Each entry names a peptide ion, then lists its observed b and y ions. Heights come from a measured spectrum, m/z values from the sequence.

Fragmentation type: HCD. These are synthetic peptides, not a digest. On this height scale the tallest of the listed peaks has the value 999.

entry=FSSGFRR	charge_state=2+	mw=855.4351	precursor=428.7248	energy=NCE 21
175.12 (999) y1, 235.11 (736) b2, 682.33 (701) b6, 355.19 (555) y6++, 622.34 (480) y5,
311.67 (475) y5++, 709.37 (189) y6, 535.31 (159) y4, 268.16 (122) y4++, 331.22 (89) y2

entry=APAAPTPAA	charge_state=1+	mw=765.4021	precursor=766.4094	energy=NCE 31
258.14 (999) y3, 311.17 (375) b4, 240.13 (293) b3, 456.25 (254) y5, 169.10 (241) b2,
509.27 (174) b6

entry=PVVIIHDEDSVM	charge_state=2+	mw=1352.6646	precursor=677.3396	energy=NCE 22
553.28 (999) b10++, 150.06 (518) y1, 602.81 (420) b11++, 1105.55 (413) b10, 197.13 (291) b2,
1204.62 (231) b11, 249.13 (213) y2, 1157.55 (207) y10, 296.20 (168) b3, 509.76 (118) b9++,
1058.48 (96) y9, 409.28 (89) b4, 1018.52 (87) b9, 832.31 (65) y7, 945.40 (57) y8,
522.36 (52) b5, 659.42 (49) b6, 903.49 (37) b8, 336.16 (34) y3, 774.45 (27) b7,
1256.62 (19) y11, 451.19 (17) y4, 695.26 (13) y6, 452.25 (12) b8++, 580.23 (7) y5,
579.28 (5) y10++, 387.73 (4) b7++

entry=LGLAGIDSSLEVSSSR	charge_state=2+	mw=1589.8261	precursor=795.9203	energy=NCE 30
1066.50 (999) y10, 1236.61 (656) y12, 951.47 (367) y9, 284.20 (364) b3, 412.26 (251) b5,
1307.64 (234) y13, 436.22 (231) y4, 1179.59 (201) y11, 864.44 (192) y8, 664.33 (178) y6,
535.28 (153) y5, 777.41 (131) y7, 355.23 (116) b4, 171.11 (95) b2, 525.34 (69) b6,
349.18 (65) y3, 654.33 (52) y13++, 640.37 (44) b7, 175.12 (33) y1, 710.87 (31) y14++,
739.38 (22) y15++, 262.15 (21) y2, 1056.56 (16) b11, 1477.75 (13) y15, 727.40 (6) b8,
1155.63 (6) b12, 618.81 (6) y12++, 814.43 (6) b9, 1420.73 (6) y14, 927.51 (5) b10,
590.30 (5) y11++

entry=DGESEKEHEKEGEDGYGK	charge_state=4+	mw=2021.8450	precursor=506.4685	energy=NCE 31
574.59 (999) y15+++, 636.61 (280) y17+++, 617.61 (270) y16+++, 424.22 (266) y4, 173.06 (262) b2,
204.13 (209) y2, 539.25 (183) y5, 725.31 (163) y7, 854.35 (118) y8, 147.11 (104) y1,
753.35 (104) y13++, 502.57 (94) y13+++, 689.30 (93) y12++, 624.78 (87) y11++, 302.10 (84) b3,
491.73 (75) y9++, 828.83 (66) b15++, 545.58 (64) y14+++, 367.20 (60) y3, 649.78 (55) b11++,
742.81 (53) b13++, 416.85 (50) y11+++, 556.25 (50) y10++, 861.38 (44) y15++, 982.45 (36) y9,
668.29 (32) y6, 817.87 (29) y14++, 678.29 (28) b12++, 775.31 (28) b7, 533.89 (22) b14+++,
184.10 (15) y3++

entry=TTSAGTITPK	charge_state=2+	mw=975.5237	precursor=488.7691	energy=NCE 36
244.17 (999) y2, 774.44 (304) y8, 345.21 (298) y3, 203.10 (292) b2, 147.11 (286) y1,
616.37 (228) y6, 687.40 (146) y7, 418.19 (22) b5, 875.48 (18) y9, 458.30 (17) y4

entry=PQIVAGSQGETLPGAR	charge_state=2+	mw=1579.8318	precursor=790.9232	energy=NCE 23
226.12 (999) b2, 400.23 (880) y4, 339.20 (837) b3, 1143.58 (754) y12, 1072.54 (688) y11,
438.27 (616) b4, 1242.64 (447) y13, 509.31 (373) b5, 1355.73 (335) y14, 800.43 (291) y8,
1181.62 (186) b12, 1015.52 (174) y10, 928.48 (155) y9, 614.36 (111) y6, 175.12 (96) y1,
743.40 (88) y7, 653.36 (88) b7, 742.40 (82) y15++, 781.42 (67) b8, 967.48 (66) b10,
513.31 (64) y5, 303.18 (64) y3, 678.37 (60) y14++, 566.33 (59) b6

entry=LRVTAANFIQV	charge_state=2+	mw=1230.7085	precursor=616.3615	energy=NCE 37
726.43 (999) b7, 873.49 (787) b8, 986.58 (172) b9, 246.14 (151) y2, 612.38 (134) b6,
541.35 (87) b5, 437.25 (81) b8++, 118.09 (61) y1, 270.19 (35) b2, 1114.64 (15) b10,
470.31 (12) b4, 363.72 (12) b7++

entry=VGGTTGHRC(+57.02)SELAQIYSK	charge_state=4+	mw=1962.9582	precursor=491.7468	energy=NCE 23
622.30 (999) y17+++, 571.75 (193) b11++, 628.30 (192) b12++, 663.81 (187) b13++, 510.29 (154) y4,
603.30 (145) y16+++, 727.84 (132) b14++, 397.21 (123) y3, 638.35 (120) y5, 709.39 (84) y6,
419.20 (52) b12+++, 234.14 (52) y2, 381.51 (47) b11+++, 485.57 (40) b14+++, 157.10 (37) b2,
442.88 (31) b13+++, 784.39 (24) b15++, 822.47 (22) y7, 147.11 (20) y1, 319.68 (20) y5++,
774.88 (17) y13++, 255.65 (15) y4++, 584.29 (14) y15+++, 355.20 (14) y6++, 610.29 (13) b7,
550.61 (12) y14+++, 411.74 (12) y7++, 825.41 (12) y14++, 677.84 (9) y11++, 746.37 (9) y12++,
199.11 (5) y3++, 507.23 (4) b10++, 497.92 (3) y12+++

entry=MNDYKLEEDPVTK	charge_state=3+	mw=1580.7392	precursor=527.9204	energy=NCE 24
725.86 (999) y12++, 668.84 (494) y11++, 444.28 (214) y4, 611.32 (183) y10++, 147.11 (164) y1,
246.09 (101) b2, 529.79 (82) y9++, 688.35 (82) y6, 248.16 (73) y2, 817.39 (58) y7,
930.48 (51) y8, 559.31 (43) y5, 361.12 (40) b3, 569.74 (30) b9++

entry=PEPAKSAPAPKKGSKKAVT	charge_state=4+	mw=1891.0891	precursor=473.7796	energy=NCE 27
556.01 (999) y17+++, 227.10 (339) b2, 606.38 (328) y12++, 404.59 (221) y12+++, 522.33 (166) y10++,
341.18 (115) b7++, 685.41 (84) y14++, 599.02 (57) y18+++, 591.68 (52) b18+++, 120.07 (50) y1,
690.41 (48) y7, 409.76 (43) y8++, 557.85 (42) y11++, 395.19 (40) b4, 641.90 (37) y13++,
749.46 (32) y15++, 428.27 (29) y13+++, 401.57 (28) b12+++, 499.98 (27) y15+++, 523.29 (27) b5,
681.36 (26) b7, 457.28 (25) y14+++, 523.65 (24) y16+++, 305.66 (16) b6++, 262.15 (16) b5++,
219.13 (14) y2, 818.51 (14) y8, 345.71 (12) y7++, 425.23 (12) b9++, 784.98 (11) y16++,
324.16 (10) b3, 558.66 (10) b17+++, 418.27 (9) y4, 534.98 (7) b16+++, 633.39 (7) y6,
610.32 (6) b6, 1043.66 (6) y10, 389.71 (6) b8++, 537.80 (5) b11++, 601.85 (5) b12++,
348.56 (4) y10+++, 372.24 (3) y11+++

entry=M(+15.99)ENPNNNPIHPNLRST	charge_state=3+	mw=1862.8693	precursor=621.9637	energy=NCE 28
737.38 (999) y13++, 277.09 (427) b2, 687.38 (392) y6, 391.13 (320) b3, 794.40 (300) y14++,
517.79 (169) y9++, 824.44 (149) y7, 412.72 (108) y7++, 631.83 (77) y11++, 574.81 (75) y10++,
688.86 (72) y12++, 1034.57 (64) y9, 858.92 (42) y15++, 344.19 (40) y6++, 830.31 (31) b7,
590.33 (16) y5, 363.20 (14) y3, 1148.62 (13) y10, 937.52 (12) y8, 476.28 (10) y4,
1040.45 (10) b9, 1262.66 (9) y11, 120.07 (9) y1, 716.27 (8) b6, 469.26 (7) y8++,
602.22 (6) b5, 488.18 (4) b4, 207.10 (3) y2, 1376.70 (3) y12